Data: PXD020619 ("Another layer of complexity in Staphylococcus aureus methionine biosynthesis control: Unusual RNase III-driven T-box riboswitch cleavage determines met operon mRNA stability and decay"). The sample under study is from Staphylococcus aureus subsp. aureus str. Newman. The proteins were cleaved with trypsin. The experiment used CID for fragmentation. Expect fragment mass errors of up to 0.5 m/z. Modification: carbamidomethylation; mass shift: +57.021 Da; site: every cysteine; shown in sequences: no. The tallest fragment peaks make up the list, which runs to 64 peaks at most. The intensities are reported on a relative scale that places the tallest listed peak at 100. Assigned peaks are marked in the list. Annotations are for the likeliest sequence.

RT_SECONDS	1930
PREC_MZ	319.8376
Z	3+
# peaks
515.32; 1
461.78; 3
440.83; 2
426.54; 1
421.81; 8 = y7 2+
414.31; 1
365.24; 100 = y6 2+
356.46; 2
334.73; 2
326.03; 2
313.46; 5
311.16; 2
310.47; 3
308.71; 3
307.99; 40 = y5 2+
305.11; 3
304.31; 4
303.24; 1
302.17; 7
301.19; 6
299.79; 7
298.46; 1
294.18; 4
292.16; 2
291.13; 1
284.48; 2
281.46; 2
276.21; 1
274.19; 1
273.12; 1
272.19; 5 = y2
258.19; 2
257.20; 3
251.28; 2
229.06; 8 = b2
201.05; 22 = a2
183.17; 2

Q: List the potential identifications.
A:
#1 DLDVDKPR - 99%

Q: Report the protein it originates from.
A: Glutamine--fructose-6-phosphate aminotransferase [isomerizing] (glmS, P64227), residues 585 to 592.

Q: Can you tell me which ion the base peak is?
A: m/z: 365.24 | Ion: y6 2+ | Description: the last 6 residues (DVDKPR), charge 2+

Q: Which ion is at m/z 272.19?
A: Assignment for m/z 272.19: y2, i.e. the last 2 residues (PR), charge 1+.